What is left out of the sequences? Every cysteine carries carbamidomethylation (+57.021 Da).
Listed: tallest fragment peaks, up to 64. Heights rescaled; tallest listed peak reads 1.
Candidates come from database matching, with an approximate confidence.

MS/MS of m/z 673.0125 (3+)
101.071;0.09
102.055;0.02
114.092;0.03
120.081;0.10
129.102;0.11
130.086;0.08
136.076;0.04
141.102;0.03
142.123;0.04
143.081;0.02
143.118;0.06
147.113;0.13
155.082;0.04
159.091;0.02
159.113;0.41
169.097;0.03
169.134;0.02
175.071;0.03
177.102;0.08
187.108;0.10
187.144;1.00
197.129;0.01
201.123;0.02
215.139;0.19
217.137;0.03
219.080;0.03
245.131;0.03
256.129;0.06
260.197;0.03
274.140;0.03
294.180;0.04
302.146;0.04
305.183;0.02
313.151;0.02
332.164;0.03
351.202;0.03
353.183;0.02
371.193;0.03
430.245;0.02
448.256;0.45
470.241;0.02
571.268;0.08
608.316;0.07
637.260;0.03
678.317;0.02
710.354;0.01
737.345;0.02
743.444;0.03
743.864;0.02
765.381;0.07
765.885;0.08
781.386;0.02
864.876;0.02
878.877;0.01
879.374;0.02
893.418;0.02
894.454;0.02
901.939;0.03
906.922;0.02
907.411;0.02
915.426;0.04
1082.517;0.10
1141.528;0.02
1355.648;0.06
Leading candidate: no peptide assigned
Precursor neutral mass: 2016.016 Da

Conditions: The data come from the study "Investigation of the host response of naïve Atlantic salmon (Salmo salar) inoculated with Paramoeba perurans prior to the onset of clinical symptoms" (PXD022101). In terms of species, the sample is from Salmo salar. Recorded for this sample: material: blood serum. The digesting enzyme was trypsin. Spectra from Q Exactive, fragmentation method HCD.